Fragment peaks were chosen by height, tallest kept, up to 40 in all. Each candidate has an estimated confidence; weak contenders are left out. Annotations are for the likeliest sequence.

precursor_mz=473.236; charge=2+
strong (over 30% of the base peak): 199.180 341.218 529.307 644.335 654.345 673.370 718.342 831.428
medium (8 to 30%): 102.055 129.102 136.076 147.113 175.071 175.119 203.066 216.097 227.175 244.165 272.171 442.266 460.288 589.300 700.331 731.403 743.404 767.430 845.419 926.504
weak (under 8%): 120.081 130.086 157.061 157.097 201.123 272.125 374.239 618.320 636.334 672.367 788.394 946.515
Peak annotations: y6 = 644.335, y5 = 529.307, y7 = 743.404, b2 = 203.066, y1 = 175.119, a2 = 175.071, y2 = 272.171
First choice: SDVDGSIPR
ID confidence: near certain
Molecular formula: C38H64N12O16
Calculated mass: 944.4563 Da
Explained intensity: 18%
Bond coverage: 5 of 8
Neutral mass: 944.457 Da
Residues the ladder does not order: S1-D2, G5-I7

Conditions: Taxonomy: Nicotiana benthamiana. Recorded for this sample: material: leaf nuclear fractions and isolated Cajal bodies; extract: fluorescence-activated sorted nuclei and particles, crosslink reversed; method: label-free, Orbitrap Exploris 480, top20 HCD; pooled peak list. Enzyme: trypsin. The software merged each recognised isotope cluster into one peak at charge 1.